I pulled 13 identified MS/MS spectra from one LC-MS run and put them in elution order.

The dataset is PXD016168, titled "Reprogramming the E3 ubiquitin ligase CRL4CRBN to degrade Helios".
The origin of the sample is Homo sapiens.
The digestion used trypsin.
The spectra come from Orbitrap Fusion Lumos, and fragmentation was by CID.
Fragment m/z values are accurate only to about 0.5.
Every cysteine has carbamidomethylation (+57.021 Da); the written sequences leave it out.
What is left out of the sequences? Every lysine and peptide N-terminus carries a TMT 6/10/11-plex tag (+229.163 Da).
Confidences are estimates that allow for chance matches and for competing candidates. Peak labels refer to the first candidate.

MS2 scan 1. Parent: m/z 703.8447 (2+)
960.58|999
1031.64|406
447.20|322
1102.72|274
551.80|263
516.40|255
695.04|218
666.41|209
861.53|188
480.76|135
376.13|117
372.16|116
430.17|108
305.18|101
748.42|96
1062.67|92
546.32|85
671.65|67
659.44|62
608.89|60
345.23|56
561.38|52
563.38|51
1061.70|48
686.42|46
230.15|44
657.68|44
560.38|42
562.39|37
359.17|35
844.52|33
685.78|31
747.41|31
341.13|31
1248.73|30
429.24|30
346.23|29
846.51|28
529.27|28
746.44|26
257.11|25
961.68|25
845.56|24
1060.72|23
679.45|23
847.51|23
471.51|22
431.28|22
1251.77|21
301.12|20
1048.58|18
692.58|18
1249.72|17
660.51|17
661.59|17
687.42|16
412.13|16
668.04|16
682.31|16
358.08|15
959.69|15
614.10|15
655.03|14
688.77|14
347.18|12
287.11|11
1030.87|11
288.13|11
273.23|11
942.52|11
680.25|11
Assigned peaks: y3 +NDG at 305.18; y4 +A at 376.13; y5 +A at 447.20; y6 +V at 546.32; y7 +L at 659.44; b3 +EGM(ox) at 563.38; b5 +GQ at 748.42; b6 +L at 861.53; b7 +V at 960.58; b8 +A at 1031.64; b9 +A at 1102.72; y5-H2O at 429.24; y5-NH3 at 430.17; y6-NH3 at 529.27; b7-H2O at 942.52; precursor-H2O++ at 695.04; y5-NH3 isotope at 431.28; y7 isotope at 660.51; b7 isotope at 961.68
Match: EGM(ox)GQLVAANDG
Est. probability: 99%

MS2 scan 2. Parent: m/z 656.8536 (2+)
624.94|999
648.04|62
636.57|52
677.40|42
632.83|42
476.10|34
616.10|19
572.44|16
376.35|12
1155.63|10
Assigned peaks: y1 +K at 376.35; y3 +IM(ox) at 636.57; b4 at 677.40; precursor-H2O++ at 648.04
Match: NSMDIM(ox)K
Est. probability: 90%

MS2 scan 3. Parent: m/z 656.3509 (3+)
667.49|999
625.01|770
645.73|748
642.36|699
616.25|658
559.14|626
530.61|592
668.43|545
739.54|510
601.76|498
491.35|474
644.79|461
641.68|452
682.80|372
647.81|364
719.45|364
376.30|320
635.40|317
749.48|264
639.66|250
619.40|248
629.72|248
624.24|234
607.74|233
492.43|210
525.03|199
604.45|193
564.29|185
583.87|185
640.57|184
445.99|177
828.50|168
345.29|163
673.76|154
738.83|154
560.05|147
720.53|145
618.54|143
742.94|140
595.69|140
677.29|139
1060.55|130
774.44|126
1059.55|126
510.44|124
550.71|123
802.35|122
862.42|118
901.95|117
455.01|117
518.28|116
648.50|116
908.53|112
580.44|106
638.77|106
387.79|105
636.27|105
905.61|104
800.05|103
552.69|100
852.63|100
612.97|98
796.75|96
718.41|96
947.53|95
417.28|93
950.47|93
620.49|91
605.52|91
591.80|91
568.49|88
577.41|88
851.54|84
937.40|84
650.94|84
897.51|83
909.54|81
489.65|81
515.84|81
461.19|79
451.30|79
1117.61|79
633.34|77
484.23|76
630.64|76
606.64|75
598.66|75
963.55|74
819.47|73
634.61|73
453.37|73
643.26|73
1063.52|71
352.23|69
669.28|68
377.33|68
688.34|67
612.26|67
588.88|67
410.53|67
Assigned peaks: y1 +K at 376.30; y2 +D at 491.35; y3 +I at 604.45; y4 +D at 719.45; y10++ at 645.73; b5 at 677.29; b7 +AA at 819.47; b7++ at 410.53; b8 +Q at 947.53; b9++ +T at 525.03; b10++ +S at 568.49; b11++ +L at 625.01; b12++ +D at 682.80; b13++ +I at 738.83; b14++ +D at 796.75; b10-H2O at 1117.61; y1 isotope at 377.33; y2 isotope at 492.43; y3 isotope at 605.52; y4 isotope at 720.53
Match: SDSGTAAQTSLDIDK
Est. probability: 90%

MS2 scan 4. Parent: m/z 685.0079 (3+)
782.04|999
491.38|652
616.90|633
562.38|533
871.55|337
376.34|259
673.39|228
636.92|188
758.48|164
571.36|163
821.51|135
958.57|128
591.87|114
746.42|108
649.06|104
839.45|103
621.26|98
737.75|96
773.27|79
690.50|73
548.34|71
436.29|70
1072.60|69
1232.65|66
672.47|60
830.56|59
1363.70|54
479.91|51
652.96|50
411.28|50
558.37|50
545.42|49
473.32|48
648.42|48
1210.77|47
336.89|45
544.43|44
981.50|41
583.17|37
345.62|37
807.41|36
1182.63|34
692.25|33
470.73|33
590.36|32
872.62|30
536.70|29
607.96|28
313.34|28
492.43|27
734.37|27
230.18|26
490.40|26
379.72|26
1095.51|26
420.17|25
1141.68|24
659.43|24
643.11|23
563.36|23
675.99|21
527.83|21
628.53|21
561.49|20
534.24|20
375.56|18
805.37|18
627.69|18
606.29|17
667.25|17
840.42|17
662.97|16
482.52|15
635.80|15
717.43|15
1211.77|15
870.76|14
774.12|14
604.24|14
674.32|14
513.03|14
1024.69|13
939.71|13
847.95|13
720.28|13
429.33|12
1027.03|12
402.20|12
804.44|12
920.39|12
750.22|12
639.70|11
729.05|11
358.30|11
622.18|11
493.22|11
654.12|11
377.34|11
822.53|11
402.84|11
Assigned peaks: y1 +K at 376.34; y2 +D at 491.38; y3 +A at 562.38; y4 +Q at 690.50; y5 +M at 821.51; y6 +C at 981.50; y7 +N at 1095.51; y7++ at 548.34; y8 +S at 1182.63; y8++ at 591.87; y9++ +L at 648.42; b3 +QAE at 558.37; b5 +EA at 758.48; b6 +L at 871.55; b7 +S at 958.57; b7++ at 479.91; b8 +N at 1072.60; b9 +C at 1232.65; b9++ at 616.90; b10 +M at 1363.70; b11++ +Q at 746.42; b12++ +A at 782.04; y2-H2O at 473.32; y3-H2O at 544.43; y3-NH3 at 545.42; y4-H2O at 672.47; b8-H2O++ at 527.83; b9-H2O++ at 607.96; b13-H2O++ at 830.56; a4 at 659.43; b10-H2O++ or y4-NH3 at 673.39; b11-H2O++ or b11-NH3++ at 737.75; b13++ or y13-H2O++ at 839.45; y1 isotope at 377.34; y2 isotope at 492.43; y3 isotope at 563.36; y5 isotope at 822.53; b6 isotope at 872.62
Match: QAEEALSNCMQADK
Est. probability: 99%

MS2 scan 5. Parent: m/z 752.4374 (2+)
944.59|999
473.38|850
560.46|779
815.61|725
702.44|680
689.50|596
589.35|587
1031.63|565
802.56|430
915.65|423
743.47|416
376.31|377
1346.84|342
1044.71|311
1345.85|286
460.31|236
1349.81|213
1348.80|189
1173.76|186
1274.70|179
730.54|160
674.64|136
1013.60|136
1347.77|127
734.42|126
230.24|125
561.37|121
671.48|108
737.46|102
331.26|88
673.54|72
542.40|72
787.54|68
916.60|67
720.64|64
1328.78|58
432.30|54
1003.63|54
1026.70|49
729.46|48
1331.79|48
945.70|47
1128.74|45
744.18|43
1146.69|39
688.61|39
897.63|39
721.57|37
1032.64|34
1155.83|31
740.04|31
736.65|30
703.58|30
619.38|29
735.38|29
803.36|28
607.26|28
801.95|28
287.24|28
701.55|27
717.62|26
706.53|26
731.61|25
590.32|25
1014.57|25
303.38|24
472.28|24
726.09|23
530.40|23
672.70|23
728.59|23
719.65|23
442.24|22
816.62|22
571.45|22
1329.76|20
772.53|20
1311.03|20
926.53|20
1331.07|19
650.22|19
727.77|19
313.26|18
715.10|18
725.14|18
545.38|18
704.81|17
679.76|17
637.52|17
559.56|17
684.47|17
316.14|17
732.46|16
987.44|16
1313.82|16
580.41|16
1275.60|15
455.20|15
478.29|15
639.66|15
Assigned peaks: y1 +K at 376.31; y2 +P at 473.38; y3 +S at 560.46; y4 +E at 689.50; y5 +I at 802.56; y6 +L at 915.65; y7 +E at 1044.71; y8 +E at 1173.76; b1 +T at 331.26; b2 +E at 460.31; b3 +E at 589.35; b4 +L at 702.44; b5 +I at 815.61; b6 +E at 944.59; b7 +S at 1031.63; b8 +P at 1128.74; y3-H2O at 542.40; y4-H2O at 671.48; y6-H2O at 897.63; y7-H2O at 1026.70; b2-H2O at 442.24; b3-H2O at 571.45; b4-H2O at 684.47; b6-H2O at 926.53; b7-H2O at 1013.60; a1 at 303.38; a2 at 432.30; a5 at 787.54; a7 at 1003.63; precursor-H2O++ at 743.47; b3 isotope at 590.32; b4 isotope at 703.58; b5 isotope at 816.62; b6 isotope at 945.70; b7-H2O isotope at 1014.57; b7 isotope at 1032.64
Match: TEELIESPK
Est. probability: 99%

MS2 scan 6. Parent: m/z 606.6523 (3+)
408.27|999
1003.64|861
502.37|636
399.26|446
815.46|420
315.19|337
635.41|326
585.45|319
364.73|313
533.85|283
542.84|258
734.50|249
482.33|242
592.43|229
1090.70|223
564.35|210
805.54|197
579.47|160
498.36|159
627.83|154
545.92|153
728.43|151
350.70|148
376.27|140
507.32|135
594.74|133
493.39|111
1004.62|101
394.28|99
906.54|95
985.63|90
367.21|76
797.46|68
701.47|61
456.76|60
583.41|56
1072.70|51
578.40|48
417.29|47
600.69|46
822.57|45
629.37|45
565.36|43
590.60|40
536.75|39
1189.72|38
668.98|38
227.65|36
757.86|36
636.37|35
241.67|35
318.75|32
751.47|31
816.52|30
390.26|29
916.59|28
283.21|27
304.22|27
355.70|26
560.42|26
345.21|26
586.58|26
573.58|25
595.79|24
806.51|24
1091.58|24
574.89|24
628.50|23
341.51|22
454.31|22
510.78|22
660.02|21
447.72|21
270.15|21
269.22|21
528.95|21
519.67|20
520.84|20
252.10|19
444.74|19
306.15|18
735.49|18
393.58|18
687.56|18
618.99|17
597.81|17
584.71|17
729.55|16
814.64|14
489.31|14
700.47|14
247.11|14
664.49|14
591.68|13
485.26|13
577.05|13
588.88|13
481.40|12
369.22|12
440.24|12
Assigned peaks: y2 +ER at 304.22; y3 +L at 417.29; y4 +F at 564.35; y5 +A at 635.41; y6 +V at 734.50; y7 +A at 805.54; y8 +T at 906.54; y9 +P at 1003.64; y9++ at 502.37; y10 +S at 1090.70; y10++ at 545.92; y11 +V at 1189.72; y12++ +M(ox) at 668.98; b1 +D at 345.21; b2 +H at 482.33; b2++ at 241.67; b3 +M(ox) at 629.37; b3++ at 315.19; b4 +V at 728.43; b4++ at 364.73; b5 +S at 815.46; b5++ at 408.27; b6++ +P at 456.76; b7++ +T at 507.32; b8++ +A at 542.84; b9++ +V at 592.43; b10++ +A at 627.83; b11++ +F at 701.47; b13++ +LE at 822.57; y7-H2O++ at 394.28; y9-H2O at 985.63; y9-H2O++ at 493.39; b5-H2O at 797.46; b7-H2O++ at 498.36; b8-H2O++ at 533.85; y3-H2O or b5-H2O++ at 399.26; y4 isotope at 565.36; y5 isotope at 636.37; b4 isotope at 729.55; y6 isotope at 735.49; y7 isotope at 806.51; b5 isotope at 816.52; y9 isotope at 1004.62; y10 isotope at 1091.58
Match: DHM(ox)VSPTAVAFLER
Est. probability: 99%

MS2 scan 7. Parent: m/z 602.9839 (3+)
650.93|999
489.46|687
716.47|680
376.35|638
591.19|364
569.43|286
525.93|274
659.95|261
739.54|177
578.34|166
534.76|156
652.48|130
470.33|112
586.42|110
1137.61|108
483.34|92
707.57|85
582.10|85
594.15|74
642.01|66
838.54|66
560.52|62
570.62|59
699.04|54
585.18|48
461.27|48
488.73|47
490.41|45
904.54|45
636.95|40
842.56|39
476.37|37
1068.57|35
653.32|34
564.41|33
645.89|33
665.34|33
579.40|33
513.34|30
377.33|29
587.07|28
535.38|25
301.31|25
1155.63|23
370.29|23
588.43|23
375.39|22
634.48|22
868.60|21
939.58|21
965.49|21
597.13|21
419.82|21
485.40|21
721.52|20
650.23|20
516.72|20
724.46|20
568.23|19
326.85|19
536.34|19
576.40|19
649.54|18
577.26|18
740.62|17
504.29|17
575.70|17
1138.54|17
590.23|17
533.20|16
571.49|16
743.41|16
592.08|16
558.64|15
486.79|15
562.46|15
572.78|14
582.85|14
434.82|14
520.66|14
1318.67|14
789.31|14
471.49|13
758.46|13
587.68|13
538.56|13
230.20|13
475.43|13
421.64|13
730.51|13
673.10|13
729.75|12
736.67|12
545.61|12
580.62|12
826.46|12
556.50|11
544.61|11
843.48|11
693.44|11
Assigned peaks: y1 +K at 376.35; y2 +L at 489.46; y3 +Y at 652.48; y4 +S at 739.54; y4++ at 370.29; y5 +E at 868.60; y6++ +T at 485.40; b5 at 838.54; b5++ at 419.82; b6 +T at 939.58; b6++ at 470.33; b7 +E at 1068.57; b7++ at 534.76; b8 +S at 1155.63; b9++ +Y at 659.95; b10++ +L at 716.47; y3-H2O at 634.48; y4-H2O at 721.52; y6-H2O++ at 476.37; b6-H2O++ at 461.27; b7-H2O++ at 525.93; b8-H2O at 1137.61; b9-H2O++ at 650.93; b10-H2O++ at 707.57; b8-H2O++ or y8-NH3++ at 569.43; y1 isotope at 377.33; y2 isotope at 490.41; y4 isotope at 740.62; b8-H2O isotope at 1138.54
Match: EFM(ox)ANTESYLK
Est. probability: 99%

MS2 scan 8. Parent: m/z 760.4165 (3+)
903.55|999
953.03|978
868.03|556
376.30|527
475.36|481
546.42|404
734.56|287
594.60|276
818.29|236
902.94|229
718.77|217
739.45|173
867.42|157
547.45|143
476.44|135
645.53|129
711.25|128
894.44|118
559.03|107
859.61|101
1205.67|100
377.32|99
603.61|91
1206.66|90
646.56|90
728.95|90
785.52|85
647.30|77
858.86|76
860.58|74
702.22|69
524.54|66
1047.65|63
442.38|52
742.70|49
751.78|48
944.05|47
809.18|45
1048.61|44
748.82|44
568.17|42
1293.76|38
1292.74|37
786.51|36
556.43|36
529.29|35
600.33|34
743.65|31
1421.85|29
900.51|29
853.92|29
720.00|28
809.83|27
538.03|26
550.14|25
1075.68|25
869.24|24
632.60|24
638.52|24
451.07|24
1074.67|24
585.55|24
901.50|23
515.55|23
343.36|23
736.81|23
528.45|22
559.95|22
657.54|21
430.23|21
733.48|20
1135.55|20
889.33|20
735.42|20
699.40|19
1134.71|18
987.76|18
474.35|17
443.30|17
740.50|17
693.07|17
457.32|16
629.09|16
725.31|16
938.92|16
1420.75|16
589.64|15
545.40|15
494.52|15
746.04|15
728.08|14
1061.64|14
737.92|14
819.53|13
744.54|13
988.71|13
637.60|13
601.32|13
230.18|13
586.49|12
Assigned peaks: y1 +K at 376.30; y2 +V at 475.36; y3 +A at 546.42; y4 +V at 645.53; y6 +VD at 859.61; y8 +SQ at 1074.67; y8++ at 538.03; b1 +L at 343.36; b2 +V at 442.38; b3 +N at 556.43; b4 +T at 657.54; b5 +Q at 785.52; b6 +D at 900.51; b7 +M(ox) at 1047.65; b9 +SA at 1205.67; b9++ at 603.61; b10 +S at 1292.74; b11 +Q at 1420.75; b11++ at 711.25; b13++ +VD at 818.29; b14++ +V at 867.42; b15++ +A at 902.94; b8-H2O++ at 559.03; b9-H2O++ at 594.60; b15-H2O++ or b15-NH3++ at 894.44; y1 isotope at 377.32; b2 isotope at 443.30; y2 isotope at 476.44; y3 isotope at 547.45; b5 isotope at 786.51; b7 isotope at 1048.61; b9 isotope at 1206.66
Match: LVNTQDM(ox)SASQVDVAVK
Est. probability: 99%

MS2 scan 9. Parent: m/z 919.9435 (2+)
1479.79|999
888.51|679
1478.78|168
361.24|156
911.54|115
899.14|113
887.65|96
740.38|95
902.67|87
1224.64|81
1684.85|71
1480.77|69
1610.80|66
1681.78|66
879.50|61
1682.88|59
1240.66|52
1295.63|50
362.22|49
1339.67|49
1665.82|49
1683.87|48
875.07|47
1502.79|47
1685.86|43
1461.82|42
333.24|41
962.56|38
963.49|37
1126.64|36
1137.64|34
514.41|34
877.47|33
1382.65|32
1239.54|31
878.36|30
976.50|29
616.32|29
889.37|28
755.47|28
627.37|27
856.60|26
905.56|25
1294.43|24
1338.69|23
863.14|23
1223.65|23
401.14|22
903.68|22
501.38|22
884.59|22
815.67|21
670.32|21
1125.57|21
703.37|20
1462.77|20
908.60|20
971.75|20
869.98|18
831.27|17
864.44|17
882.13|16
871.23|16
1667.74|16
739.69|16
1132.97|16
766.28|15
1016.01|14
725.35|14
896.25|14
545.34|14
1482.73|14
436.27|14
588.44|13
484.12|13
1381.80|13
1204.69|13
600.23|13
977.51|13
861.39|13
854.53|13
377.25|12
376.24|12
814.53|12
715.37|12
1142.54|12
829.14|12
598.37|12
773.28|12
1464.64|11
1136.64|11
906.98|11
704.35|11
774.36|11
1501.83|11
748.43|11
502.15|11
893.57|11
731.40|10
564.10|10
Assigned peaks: y3 +YYR at 501.38; y6 +YNV at 877.47; y7 +V at 976.50; y9 +SC at 1223.65; y12 +PSA at 1478.78; b1 +M at 361.24; b4 +PSA at 616.32; b7 +SCV at 962.56; b8 +Y at 1125.57; b9 +N at 1239.54; b10 +V at 1338.69; a1 at 333.24; b1 isotope at 362.22; y7 isotope at 977.51
Match: MPSASCVYNVYYR
Est. probability: 90%

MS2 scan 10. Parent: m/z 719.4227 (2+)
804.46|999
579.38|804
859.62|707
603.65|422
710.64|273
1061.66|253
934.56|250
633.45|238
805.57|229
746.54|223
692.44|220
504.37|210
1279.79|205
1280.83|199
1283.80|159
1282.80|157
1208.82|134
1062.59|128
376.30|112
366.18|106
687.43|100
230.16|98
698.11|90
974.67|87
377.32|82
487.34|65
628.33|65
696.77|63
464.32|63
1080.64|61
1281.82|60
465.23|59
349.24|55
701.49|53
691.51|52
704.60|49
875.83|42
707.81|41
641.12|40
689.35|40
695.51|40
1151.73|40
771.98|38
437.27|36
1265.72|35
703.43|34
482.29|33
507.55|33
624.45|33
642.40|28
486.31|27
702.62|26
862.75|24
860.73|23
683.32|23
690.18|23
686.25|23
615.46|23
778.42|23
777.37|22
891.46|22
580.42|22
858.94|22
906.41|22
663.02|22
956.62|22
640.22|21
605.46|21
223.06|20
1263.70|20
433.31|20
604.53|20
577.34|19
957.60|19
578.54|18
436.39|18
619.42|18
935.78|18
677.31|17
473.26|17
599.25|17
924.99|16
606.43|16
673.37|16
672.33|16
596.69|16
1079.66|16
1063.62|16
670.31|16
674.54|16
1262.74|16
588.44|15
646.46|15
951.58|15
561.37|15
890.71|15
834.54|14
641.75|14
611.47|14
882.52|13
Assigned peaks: y1 +K at 376.30; y2 +Q at 504.37; y3 +E at 633.45; y4 +I at 746.54; y5 +I at 859.62; y6 +D at 974.67; y7 +S at 1061.66; b1 +F at 377.32; b2 +S at 464.32; b3 +D at 579.38; b4 +I at 692.44; b5 +I at 805.57; b6 +E at 934.56; y2-H2O at 486.31; y2-NH3 at 487.34; y3-H2O at 615.46; y6-H2O at 956.62; a1 at 349.24; precursor-H2O++ at 710.64; b3 isotope at 580.42; y5 isotope at 860.73
Match: FSDIIEQK
Est. probability: 99%

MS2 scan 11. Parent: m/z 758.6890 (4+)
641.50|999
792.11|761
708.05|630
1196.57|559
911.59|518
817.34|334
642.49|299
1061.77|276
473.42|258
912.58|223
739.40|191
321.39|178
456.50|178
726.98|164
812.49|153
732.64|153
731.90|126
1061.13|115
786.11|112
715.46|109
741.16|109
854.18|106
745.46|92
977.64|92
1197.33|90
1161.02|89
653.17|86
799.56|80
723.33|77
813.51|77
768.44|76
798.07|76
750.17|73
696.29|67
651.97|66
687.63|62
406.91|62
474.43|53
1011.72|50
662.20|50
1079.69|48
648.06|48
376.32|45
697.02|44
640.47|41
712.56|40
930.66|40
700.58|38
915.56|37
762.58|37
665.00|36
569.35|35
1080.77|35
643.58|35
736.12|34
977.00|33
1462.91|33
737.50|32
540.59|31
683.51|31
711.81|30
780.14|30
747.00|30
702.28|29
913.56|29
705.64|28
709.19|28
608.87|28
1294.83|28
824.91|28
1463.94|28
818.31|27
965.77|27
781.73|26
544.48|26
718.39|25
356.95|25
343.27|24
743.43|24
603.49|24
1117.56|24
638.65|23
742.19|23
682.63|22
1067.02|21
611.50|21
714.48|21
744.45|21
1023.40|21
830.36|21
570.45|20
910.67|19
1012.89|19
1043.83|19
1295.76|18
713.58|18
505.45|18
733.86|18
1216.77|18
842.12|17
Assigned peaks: y1 +K at 376.32; y2 +P at 473.42; y3 +A at 544.48; y4 +P at 641.50; y4++ at 321.39; y5 +A at 712.56; y6 +S at 799.56; y12++ at 700.58; y17++ at 1061.13; y17+++ at 708.05; y18+++ +V at 741.16; b1 +I at 343.27; b3 +PE at 569.35; b4 +N at 683.51; b5 +E at 812.49; b6 +V at 911.59; b8 +PA at 1079.69; b11++ +PVK at 817.34; b14++ +PVT at 965.77; b15++ +D at 1023.40; b18++ +STS at 1161.02; b19++ +A at 1196.57; b6++ or y2-NH3 at 456.50; y2 isotope at 474.43; y4 isotope at 642.49; y5 isotope at 713.58; b5 isotope at 813.51; b6 isotope at 912.58; b8 isotope at 1080.77
Match: IPENEVPAPVKPVTDSTSAPAPK
Est. probability: 99%

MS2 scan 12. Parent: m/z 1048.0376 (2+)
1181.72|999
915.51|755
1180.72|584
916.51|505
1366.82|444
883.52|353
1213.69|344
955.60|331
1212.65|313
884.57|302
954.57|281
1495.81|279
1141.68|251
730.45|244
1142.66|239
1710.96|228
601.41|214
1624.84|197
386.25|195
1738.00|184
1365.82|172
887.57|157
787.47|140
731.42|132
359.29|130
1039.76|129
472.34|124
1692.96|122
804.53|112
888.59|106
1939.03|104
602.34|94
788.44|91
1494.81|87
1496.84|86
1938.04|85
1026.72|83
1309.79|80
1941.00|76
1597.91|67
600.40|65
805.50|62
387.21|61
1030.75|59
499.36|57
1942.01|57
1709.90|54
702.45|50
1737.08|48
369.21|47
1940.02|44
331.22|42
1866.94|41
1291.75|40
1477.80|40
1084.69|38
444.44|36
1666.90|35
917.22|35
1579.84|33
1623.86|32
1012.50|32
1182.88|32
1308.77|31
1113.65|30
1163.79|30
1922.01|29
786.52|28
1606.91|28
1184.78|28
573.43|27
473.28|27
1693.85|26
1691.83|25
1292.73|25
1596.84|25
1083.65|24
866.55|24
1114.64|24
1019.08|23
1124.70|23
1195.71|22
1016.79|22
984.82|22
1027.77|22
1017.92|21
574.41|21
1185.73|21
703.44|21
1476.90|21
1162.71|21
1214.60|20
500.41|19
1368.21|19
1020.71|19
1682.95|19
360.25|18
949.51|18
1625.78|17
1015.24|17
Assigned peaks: y4 at 386.25; y5 +L at 499.36; y6 +T at 600.40; y7 +W at 786.52; y8 +P at 883.52; y9 +A at 954.57; y10 +E at 1083.65; y11 +P at 1180.72; y12 +Q at 1308.77; y13 +G at 1365.82; y14 +E at 1494.81; y15 +E at 1623.86; b1 +E at 359.29; b2 +I at 472.34; b3 +E at 601.41; b4 +E at 730.45; b5 +G at 787.47; b6 +Q at 915.51; b7 +P at 1012.50; b8 +E at 1141.68; b9 +A at 1212.65; b10 +P at 1309.79; b11 +W at 1495.81; b12 +T at 1596.84; b13 +L at 1709.90; y4-NH3 at 369.21; y8-NH3 at 866.55; y11-H2O at 1162.71; y14-H2O at 1476.90; y15-NH3 at 1606.91; b8-NH3 at 1124.70; b9-NH3 at 1195.71; b12-NH3 at 1579.84; b13-H2O at 1691.83; b13-NH3 at 1692.96; a1 at 331.22; a2 at 444.44; a3 at 573.43; a4 at 702.45; a6 at 887.57; a8 at 1113.65; b1 isotope at 360.25; y4 isotope at 387.21; b2 isotope at 473.28; y5 isotope at 500.41; b3 isotope at 602.34; b4 isotope at 731.42; b5 isotope at 788.44; b6 isotope at 916.51; b11 isotope at 1496.84; b13-NH3 isotope at 1693.85
Match: EIEEGQPEAPWTLPGGR
Est. probability: 99%

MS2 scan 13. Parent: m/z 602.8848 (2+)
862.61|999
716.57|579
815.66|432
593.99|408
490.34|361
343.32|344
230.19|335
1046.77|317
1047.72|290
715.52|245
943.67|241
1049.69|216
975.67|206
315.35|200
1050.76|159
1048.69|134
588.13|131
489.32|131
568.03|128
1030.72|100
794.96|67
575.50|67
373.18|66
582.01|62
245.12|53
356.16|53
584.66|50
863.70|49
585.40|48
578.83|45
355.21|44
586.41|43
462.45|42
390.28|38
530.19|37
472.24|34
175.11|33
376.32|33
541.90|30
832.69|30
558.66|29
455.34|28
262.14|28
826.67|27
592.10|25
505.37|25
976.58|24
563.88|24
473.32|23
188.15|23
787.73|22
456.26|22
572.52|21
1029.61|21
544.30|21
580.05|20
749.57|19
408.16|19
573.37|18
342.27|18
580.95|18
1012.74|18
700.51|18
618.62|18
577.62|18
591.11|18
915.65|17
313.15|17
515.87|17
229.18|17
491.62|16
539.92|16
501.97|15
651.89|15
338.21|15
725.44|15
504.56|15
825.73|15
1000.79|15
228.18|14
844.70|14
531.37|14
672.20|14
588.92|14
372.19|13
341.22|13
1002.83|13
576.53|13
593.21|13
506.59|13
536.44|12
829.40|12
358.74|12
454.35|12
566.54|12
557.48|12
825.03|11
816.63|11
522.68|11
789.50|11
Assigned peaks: y1 +R at 175.11; y2 +S at 262.14; y3 +Q at 390.28; y4 +V at 489.32; y6 +LL at 715.52; y7 +F at 862.61; b1 +I at 343.32; b2 +F at 490.34; b4 +LL at 716.57; b5 +V at 815.66; b6 +Q at 943.67; b7 +S at 1030.72; y3-NH3 at 373.18; a1 at 315.35; a2 at 462.45; a3 at 575.50; precursor-H2O++ at 593.99; b5 isotope at 816.63; y7 isotope at 863.70
Match: IFLLVQSR
Est. probability: 99%